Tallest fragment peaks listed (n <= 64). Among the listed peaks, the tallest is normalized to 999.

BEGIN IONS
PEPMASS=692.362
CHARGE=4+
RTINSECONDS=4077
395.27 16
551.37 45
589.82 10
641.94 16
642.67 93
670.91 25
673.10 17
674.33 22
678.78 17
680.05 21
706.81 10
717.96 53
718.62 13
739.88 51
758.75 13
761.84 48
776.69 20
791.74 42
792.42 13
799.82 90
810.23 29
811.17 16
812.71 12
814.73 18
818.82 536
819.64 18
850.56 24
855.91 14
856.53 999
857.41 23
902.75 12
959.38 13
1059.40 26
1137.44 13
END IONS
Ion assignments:
m/z 551.37: y5
m/z 674.33: y12++
m/z 717.96: y20+++
m/z 776.69: y14++
m/z 791.74: b23+++
m/z 799.82: y22+++
m/z 818.82: y23+++
m/z 856.53: y24+++
Call: SLLGNMVEGVSKGFERGLELVGVGYR, probability 98%
Mods: none
Molecular formula: C122H200N34O37S
Monoisotopic mass: 2765.4534 Da
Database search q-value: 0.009
Source protein: Large ribosomal subunit protein uL6 (rplF, P46898)
Protein's organism: Bacillus subtilis

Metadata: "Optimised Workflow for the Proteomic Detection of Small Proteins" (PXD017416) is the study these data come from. The sample was sourced from Bacillus subtilis subsp. subtilis str. 168. Sample conditions: strain: 168 trp+; material: cells (intracellular proteins); extract: Arg-C digest; method: LTQ Orbitrap Elite, CID. Fragmentation by CID. Fragments were measured at unit resolution, so match them within 0.5 m/z.